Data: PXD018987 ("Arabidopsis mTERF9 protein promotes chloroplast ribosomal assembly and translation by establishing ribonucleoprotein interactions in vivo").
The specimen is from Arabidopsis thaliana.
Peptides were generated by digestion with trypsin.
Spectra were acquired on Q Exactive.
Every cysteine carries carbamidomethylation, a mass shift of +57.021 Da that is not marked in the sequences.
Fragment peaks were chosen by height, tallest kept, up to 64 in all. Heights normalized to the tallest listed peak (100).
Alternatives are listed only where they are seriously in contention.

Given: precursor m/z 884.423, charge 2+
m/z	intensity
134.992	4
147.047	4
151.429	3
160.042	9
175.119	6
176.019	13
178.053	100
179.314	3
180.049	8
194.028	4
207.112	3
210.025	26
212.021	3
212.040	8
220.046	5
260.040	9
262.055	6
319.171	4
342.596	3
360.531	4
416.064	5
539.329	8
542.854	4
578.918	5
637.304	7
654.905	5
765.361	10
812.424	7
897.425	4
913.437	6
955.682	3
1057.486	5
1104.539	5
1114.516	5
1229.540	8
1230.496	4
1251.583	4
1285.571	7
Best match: KMEQFYEGTDGPPLR (90%)
Formula: C78H118N20O25S
Calculated monoisotopic mass: 1766.8298 Da
Explained intensity: 9%
Cleavages seen: 5 of 14
Order taken from the database: K1-Q4, Y6-E7, G8-D10, G11-L14
Matched peaks:
134.992	4	n/a
147.047	4	n/a
151.429	3	n/a
160.042	9	n/a
175.119	6	y1
176.019	13	n/a
178.053	100	n/a
179.314	3	n/a
180.049	8	n/a
194.028	4	n/a
207.112	3	n/a
210.025	26	n/a
212.021	3	n/a
212.040	8	n/a
220.046	5	n/a
260.040	9	n/a
262.055	6	n/a
319.171	4	n/a
342.596	3	n/a
360.531	4	n/a
416.064	5	n/a
539.329	8	y5
542.854	4	n/a
578.918	5	n/a
637.304	7	n/a
654.905	5	n/a
765.361	10	n/a
812.424	7	y8
897.425	4	n/a
913.437	6	n/a
955.682	3	n/a
1057.486	5	n/a
1104.539	5	y10
1114.516	5	n/a
1229.540	8	n/a
1230.496	4	n/a
1251.583	4	y11
1285.571	7	n/a